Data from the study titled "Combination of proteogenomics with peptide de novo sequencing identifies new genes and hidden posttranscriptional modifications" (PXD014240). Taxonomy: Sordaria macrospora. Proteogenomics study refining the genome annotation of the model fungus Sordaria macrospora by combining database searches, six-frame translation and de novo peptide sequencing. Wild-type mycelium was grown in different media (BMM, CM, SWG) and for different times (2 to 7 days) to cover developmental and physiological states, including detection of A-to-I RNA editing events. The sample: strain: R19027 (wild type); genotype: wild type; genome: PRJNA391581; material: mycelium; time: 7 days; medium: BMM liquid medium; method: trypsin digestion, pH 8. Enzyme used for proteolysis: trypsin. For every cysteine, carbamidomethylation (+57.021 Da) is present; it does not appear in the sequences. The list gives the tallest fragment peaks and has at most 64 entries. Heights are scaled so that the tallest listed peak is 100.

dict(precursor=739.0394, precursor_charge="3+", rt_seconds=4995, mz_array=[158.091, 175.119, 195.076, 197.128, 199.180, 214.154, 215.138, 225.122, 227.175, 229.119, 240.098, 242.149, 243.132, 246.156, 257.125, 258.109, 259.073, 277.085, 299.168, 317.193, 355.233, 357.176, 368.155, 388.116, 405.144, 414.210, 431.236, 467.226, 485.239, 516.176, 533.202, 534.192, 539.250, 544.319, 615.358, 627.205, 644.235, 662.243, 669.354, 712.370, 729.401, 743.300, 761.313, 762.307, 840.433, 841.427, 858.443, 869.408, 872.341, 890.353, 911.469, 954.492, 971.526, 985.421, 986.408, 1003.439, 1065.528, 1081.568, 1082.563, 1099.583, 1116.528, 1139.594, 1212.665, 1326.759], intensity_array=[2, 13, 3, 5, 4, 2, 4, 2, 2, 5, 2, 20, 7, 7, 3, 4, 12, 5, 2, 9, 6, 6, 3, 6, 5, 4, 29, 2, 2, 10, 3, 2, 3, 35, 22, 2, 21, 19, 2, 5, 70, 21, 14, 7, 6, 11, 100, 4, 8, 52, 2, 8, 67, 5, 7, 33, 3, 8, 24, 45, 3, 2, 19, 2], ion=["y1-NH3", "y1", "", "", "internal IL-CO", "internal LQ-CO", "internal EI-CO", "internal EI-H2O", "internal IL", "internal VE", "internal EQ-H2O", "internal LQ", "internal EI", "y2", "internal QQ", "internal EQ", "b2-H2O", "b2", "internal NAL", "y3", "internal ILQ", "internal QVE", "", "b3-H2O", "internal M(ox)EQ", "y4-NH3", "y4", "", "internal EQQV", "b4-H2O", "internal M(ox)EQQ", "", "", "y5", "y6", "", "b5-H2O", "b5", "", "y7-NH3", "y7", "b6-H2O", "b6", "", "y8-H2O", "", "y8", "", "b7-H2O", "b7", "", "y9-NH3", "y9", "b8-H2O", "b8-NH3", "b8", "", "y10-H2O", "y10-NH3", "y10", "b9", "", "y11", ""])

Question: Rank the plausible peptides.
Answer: EM(ox)EQQVEILQLENALNAAR - very strong

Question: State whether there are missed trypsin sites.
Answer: It has none.

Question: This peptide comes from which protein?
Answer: Cytoskeleton assembly control protein SLA2 (SMACR_05400, A0A8S8ZMF4), residues 1019 to 1037.